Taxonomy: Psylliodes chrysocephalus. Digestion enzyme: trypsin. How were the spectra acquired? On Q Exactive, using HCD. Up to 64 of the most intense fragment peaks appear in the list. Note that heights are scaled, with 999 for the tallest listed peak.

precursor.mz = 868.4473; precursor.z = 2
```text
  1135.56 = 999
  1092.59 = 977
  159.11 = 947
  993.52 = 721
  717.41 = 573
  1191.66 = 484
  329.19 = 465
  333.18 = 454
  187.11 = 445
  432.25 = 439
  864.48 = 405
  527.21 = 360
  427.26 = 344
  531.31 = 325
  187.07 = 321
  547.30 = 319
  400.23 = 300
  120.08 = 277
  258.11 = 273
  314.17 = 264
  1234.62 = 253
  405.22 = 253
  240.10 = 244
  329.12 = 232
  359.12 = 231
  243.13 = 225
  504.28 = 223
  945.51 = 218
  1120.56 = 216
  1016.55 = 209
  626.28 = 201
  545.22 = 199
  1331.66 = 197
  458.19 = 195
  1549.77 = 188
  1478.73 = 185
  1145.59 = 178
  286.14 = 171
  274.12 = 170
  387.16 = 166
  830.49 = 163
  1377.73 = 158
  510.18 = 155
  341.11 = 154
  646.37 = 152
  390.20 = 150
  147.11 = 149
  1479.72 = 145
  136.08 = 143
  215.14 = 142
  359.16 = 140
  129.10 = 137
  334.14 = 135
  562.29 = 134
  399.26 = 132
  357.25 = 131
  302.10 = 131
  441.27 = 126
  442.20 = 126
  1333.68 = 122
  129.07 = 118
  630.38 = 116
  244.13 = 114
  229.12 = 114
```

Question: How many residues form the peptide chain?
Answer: 17 residues.

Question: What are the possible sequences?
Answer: SVGDGEVVEFSVVVGEK
Posterior probability: 0.90
Also possible: none close

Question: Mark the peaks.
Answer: {"120.08": "immonium F", "129.10": "y1-18", "147.11": "y1", "159.11": "a2", "187.07": "int(GE)", "187.11": "b2", "229.12": "int(EV)", "244.13": "b3", "286.14": "int(GEV)", "302.10": "int(DGE)", "333.18": "y3", "359.12": "int(GDGE)", "359.16": "b4", "432.25": "y4", "527.21": "b6-18", "531.31": "y5", "545.22": "b6", "626.28": "b7-18", "630.38": "y6", "717.41": "y7", "864.48": "y8", "993.52": "y9", "1092.59": "y10", "1191.66": "y11", "1377.73": "y13", "1549.77": "y15"}

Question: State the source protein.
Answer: CSD domain-containing protein (PSYICH_LOCUS6521, A0A9P0CRY3), residues 74 to 90; it is shared, with other genes numbering 1.

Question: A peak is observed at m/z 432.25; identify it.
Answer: What appears at m/z 432.25 is y4, namely the last 4 residues (VGEK), charge 1+.